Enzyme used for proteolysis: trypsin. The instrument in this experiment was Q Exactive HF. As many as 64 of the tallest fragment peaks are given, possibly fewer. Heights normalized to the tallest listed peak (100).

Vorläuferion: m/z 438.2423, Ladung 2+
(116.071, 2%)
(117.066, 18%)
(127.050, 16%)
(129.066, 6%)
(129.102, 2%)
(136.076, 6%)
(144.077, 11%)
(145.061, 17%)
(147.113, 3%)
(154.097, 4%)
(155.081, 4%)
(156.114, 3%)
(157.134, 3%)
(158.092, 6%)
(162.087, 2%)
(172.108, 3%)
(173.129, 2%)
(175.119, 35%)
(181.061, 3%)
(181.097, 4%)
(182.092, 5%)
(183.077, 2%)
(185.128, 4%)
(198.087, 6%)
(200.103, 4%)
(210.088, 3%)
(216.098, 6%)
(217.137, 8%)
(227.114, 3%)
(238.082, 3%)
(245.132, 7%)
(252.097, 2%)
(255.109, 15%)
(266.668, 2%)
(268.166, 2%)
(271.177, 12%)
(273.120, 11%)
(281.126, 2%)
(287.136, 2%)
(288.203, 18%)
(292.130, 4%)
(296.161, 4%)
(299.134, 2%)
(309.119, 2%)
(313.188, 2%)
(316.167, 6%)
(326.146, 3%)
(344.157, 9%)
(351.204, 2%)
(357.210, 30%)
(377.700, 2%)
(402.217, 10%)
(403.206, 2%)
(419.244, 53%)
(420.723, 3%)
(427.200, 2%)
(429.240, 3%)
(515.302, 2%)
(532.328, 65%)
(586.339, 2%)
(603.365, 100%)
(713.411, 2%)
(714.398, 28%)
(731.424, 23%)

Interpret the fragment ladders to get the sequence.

At charge 2+, a precursor m/z of 438.2423 gives a neutral mass of 874.470 Da.

y fragments, read from the C-terminus, starting with one water and one proton (19.018):
y1 175.119: +156.101 = R
y2 288.203: +113.084 = L/I
y3 419.244: +131.041 = M
y4 532.328: +113.084 = L/I
y5 603.365: +71.037 = A
y6 731.424: +128.059 = Q
Going from the last y ion to the whole peptide (MH+): 144.05 = a gap that may be G + S (this step gives no order)

The b-ion series, read from the N-terminus, with a start of 1.007 (one proton):
b2 145.061: +144.054 = a gap that may be G + S (this step gives no order)
b3 273.120: +128.059 = Q
b4 344.157: +71.037 = A

Sequence with mass gaps: {144.054}QALMLR. Read L as L or I.

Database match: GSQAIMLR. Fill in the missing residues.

144.054: GS, 144.053 by calculation
Its calculated mass is 874.469 Da, and the precursor gives 874.470.

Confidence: almost certain, 99%
Peak labels: a2 at 117.07, b2-H2O at 127.05, b2 at 145.06, int(AI-CO) at 157.13, y1-NH3 at 158.09, int(QA-CO) at 172.11, y1 at 175.12, int(AI) at 185.13, int(SQ-H2O) at 198.09, int(QA) at 200.10, int(SQ) at 216.10, int(IM-CO) at 217.14, int(IM) at 245.13, b3-H2O at 255.11, y4++ at 266.67, y2-NH3 at 271.18, b3 at 273.12, int(SQA) at 287.14, y2 at 288.20, int(QAI) at 313.19, int(AIM) at 316.17, b4-H2O at 326.15, b4 at 344.16, y3-NH3 at 402.22, y3 at 419.24, precursor-H2O++ at 429.24, y4-NH3 at 515.30, y4 at 532.33, y5-NH3 at 586.34, y5 at 603.37, y6-NH3 at 714.40, y6 at 731.42